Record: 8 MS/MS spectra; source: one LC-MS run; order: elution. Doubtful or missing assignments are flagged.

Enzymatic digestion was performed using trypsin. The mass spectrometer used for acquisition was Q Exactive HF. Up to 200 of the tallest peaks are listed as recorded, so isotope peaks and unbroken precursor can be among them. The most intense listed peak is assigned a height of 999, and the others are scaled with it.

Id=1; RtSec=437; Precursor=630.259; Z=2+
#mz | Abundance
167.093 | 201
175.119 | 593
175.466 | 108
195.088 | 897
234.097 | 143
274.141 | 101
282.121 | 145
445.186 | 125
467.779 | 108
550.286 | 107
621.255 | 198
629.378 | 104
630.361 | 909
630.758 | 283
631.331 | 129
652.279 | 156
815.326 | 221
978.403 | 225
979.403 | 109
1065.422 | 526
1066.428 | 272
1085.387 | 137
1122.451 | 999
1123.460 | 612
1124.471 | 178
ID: HGSYYTC[+57.0215]TDR (prob. 99%)
Modified residues: carbamidomethylation on C7 | Formula: C52H74N16O19S | Monoisotopic mass: 1258.5037 Da | Neutral mass: 1258.503 Da | Peptide ends: one end was not made by the enzyme
Annotated peaks: 175.119 y1, 652.279 y5, 815.326 y6, 978.403 y7, 1065.422 y8, 1122.451 y9, 195.088 b2, 282.121 b3, 445.186 b4, 1085.387 b9, 167.093 a2, 621.255 parent-H2O(2+), 979.403 y7 isotope, 1066.428 y8 isotope, 1123.460 y9 isotope, 1124.471 y9 2nd isotope

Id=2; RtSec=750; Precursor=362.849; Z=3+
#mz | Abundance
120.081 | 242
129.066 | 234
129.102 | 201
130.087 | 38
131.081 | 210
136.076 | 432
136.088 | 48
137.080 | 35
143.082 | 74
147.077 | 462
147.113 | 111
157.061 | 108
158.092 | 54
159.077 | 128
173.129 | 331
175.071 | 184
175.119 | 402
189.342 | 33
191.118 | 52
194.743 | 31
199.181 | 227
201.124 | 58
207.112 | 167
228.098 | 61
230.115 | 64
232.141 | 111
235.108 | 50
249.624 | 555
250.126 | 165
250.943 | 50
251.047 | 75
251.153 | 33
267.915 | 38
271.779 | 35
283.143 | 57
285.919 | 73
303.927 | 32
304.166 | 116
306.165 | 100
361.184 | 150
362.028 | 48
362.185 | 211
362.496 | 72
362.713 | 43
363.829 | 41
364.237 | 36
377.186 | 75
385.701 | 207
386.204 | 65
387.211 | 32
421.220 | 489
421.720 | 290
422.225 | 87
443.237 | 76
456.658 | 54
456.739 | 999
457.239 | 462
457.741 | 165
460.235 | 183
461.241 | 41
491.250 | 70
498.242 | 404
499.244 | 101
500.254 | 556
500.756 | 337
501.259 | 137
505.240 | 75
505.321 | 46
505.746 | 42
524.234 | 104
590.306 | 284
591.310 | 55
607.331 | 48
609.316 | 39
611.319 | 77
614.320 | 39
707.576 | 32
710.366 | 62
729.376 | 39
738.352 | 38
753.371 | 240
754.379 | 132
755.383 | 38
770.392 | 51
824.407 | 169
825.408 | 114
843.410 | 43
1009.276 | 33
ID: no confident match
Neutral mass: 1085.525 Da

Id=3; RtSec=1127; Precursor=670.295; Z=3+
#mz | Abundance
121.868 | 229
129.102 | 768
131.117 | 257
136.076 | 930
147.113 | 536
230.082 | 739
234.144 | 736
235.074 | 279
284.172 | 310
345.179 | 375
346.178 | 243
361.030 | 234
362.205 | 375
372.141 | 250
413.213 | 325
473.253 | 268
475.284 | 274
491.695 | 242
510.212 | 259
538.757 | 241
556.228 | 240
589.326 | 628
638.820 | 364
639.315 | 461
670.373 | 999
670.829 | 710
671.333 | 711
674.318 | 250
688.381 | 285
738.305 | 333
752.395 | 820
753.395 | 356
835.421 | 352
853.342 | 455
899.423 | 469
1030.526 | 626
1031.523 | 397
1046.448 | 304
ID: M[+31.9898]SMKEVDEQM[+15.9949]YNIQSK (prob. 45%); or MSM[+31.9898]KEVDEQM[+15.9949]YNIQSK (prob. 40%)
Too few site-determining ions to place the modification firmly.
Neutral mass: 2007.863 Da
Annotated peaks under the best match: 147.113 y1, 234.144 y2, 362.205 y3, 475.284 y4, 589.326 y5, 752.395 y6, 899.423 y7, 510.212 b4, 738.305 b6, 853.342 b7, 491.695 b8(2+), 129.102 y1-H2O, 345.179 y3-NH3, 136.076 immonium Y, 753.395 y6 isotope

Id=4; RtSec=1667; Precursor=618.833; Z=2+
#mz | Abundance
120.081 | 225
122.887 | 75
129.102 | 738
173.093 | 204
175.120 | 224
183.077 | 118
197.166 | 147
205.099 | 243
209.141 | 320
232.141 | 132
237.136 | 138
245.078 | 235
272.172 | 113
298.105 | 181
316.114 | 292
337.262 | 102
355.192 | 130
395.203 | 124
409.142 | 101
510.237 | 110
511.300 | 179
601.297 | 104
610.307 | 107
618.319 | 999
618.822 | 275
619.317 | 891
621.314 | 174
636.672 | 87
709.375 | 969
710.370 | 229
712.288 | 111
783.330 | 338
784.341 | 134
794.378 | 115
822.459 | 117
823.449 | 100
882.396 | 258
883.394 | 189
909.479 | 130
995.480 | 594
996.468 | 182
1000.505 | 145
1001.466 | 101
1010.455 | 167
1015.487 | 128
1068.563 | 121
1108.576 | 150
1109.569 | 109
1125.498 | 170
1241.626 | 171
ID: unidentified
Neutral mass: 1235.651 Da

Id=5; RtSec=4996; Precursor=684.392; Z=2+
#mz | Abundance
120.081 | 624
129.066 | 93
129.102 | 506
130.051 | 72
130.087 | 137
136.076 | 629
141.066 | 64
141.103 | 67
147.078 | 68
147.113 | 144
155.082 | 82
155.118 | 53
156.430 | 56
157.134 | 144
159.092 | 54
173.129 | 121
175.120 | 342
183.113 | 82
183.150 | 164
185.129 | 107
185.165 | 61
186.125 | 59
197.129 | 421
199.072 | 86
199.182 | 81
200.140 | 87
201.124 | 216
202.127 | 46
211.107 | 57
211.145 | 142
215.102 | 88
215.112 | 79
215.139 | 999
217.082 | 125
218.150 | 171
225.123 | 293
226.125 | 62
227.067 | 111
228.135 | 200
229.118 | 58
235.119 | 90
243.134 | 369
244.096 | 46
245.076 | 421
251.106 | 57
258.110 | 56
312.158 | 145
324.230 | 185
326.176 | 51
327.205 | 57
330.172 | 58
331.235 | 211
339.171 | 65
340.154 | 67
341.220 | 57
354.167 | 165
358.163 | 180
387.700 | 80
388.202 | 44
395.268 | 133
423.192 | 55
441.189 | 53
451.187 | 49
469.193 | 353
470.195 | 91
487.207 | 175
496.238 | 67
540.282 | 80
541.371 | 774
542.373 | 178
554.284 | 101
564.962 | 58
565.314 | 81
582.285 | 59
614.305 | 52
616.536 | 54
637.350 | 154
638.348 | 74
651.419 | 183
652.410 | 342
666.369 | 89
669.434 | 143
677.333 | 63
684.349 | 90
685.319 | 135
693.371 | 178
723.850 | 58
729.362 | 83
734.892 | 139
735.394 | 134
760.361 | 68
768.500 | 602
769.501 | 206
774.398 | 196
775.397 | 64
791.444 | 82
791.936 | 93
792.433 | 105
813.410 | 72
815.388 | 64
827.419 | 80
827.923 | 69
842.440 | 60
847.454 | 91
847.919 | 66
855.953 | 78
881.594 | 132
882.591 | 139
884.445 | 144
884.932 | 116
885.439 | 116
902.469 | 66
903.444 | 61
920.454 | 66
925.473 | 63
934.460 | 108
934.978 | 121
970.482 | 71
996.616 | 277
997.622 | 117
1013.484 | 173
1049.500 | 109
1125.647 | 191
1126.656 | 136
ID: not identified
Neutral mass: 1366.769 Da

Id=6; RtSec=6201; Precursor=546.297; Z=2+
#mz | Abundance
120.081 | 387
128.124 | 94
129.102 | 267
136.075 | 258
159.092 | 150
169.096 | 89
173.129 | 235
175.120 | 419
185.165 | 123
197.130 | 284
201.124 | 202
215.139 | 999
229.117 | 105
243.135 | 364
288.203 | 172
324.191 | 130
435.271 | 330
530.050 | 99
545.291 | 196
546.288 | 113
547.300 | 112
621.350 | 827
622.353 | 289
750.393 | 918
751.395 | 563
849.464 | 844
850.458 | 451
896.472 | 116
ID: ELVEWFLR (prob. 99%)
Modified residues: none | Formula: C53H78N12O13 | Monoisotopic mass: 1090.5811 Da | Neutral mass: 1090.579 Da
Annotated peaks: 175.120 y1, 288.203 y2, 435.271 y3, 621.350 y4, 750.393 y5, 849.464 y6, 243.135 b2, 324.191 b3-H2O, 215.139 a2, 201.124 internal VE-CO, 229.117 internal VE, 120.081 immonium F, 159.092 immonium W, 622.353 y4 isotope, 751.395 y5 isotope

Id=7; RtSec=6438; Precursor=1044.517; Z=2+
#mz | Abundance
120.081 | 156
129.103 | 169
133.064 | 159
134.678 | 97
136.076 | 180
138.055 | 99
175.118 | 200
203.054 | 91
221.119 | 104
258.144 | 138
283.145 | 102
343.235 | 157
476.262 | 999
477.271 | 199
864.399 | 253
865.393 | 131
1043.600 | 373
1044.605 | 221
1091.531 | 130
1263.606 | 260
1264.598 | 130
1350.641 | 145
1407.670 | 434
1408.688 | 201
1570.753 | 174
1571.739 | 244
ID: no confident match
Neutral mass: 2087.019 Da

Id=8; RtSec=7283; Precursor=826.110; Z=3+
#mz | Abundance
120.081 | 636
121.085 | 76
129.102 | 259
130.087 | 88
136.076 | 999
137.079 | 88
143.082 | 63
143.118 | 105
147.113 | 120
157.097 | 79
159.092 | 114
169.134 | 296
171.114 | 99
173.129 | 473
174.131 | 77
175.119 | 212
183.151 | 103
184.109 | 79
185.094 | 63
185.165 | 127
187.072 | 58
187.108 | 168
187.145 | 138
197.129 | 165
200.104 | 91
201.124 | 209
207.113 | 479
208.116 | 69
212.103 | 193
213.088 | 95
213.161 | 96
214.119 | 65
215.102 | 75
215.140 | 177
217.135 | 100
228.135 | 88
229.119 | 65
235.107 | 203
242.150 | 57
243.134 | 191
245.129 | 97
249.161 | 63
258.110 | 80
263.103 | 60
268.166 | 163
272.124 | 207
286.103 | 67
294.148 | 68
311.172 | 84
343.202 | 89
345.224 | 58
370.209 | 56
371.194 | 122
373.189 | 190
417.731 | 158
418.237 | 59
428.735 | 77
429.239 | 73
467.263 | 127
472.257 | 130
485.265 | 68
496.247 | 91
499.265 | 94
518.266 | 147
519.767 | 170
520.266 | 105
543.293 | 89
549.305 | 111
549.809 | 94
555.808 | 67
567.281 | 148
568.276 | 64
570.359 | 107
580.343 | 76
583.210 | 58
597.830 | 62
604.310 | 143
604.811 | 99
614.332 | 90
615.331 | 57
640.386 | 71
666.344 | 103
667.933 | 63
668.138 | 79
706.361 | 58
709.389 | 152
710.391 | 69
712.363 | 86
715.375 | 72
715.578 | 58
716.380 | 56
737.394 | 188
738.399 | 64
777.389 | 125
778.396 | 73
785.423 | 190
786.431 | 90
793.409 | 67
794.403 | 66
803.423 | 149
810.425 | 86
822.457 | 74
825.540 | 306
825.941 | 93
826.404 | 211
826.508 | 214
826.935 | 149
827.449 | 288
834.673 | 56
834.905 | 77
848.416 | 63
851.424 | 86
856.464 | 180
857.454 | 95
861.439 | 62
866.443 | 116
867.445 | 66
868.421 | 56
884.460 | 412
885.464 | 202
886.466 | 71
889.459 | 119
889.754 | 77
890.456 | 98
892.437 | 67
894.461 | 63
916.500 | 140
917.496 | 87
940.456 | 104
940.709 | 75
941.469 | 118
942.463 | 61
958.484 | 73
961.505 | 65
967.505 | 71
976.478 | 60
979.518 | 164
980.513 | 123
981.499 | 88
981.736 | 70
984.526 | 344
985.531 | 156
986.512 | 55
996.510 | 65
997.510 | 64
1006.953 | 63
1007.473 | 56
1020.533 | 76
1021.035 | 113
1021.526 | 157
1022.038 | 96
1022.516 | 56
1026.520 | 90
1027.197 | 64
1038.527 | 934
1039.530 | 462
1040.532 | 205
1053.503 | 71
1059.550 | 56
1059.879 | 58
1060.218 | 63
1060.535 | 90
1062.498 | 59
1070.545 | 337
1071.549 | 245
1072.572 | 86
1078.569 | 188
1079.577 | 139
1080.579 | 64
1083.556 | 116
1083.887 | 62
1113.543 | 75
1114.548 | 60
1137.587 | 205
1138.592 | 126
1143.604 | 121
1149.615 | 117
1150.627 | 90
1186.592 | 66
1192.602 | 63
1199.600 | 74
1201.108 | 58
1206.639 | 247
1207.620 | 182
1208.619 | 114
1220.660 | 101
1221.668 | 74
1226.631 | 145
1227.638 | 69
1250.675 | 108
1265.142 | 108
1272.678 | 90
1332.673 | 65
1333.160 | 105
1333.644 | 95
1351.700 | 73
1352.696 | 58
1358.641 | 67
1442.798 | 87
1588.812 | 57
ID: VLAM[+31.9898]APGLAQLEIVPFQVAAYDK (prob. 85%); or something else (prob. 15%)
Modified residues: dioxidation on M4 | Formula: C114H182N26O33S | Monoisotopic mass: 2475.3083 Da | Neutral mass: 2475.308 Da
Annotated peaks: 147.113 y1, 496.247 y4, 567.281 y5, 666.344 y6, 794.403 y7, 941.469 y8, 1038.527 y9, 519.767 y9(2+), 1137.587 y10, 1250.675 y11, 213.161 b2, 518.266 b5, 785.423 b8, 856.464 b9, 984.526 b10, 1226.631 b12, 129.102 y1-H2O, 130.087 y1-NH3, 777.389 y7-NH3, 1020.533 y9-H2O, 967.505 b10-NH3, 185.165 a2, 242.150 internal GLA, 268.166 internal PGL, 370.209 internal GLAQ, 371.194 internal QLE, 373.189 internal PFQ, 467.263 internal PGLAQ, 472.257 internal VPFQ, 543.293 internal PFQVA, 580.343 internal PGLAQL, 614.332 internal PFQVAA, 120.081 immonium F, 136.076 immonium Y, 121.085 immonium F isotope, 137.079 immonium Y isotope, 520.266 y9(2+) isotope, 615.331 internal PFQVAA isotope, 778.396 y7-NH3 isotope, 786.431 b8 isotope, 985.531 b10 isotope, 1039.530 y9 isotope, 1040.532 y9 2nd isotope, 1138.592 y10 isotope, 1227.638 b12 isotope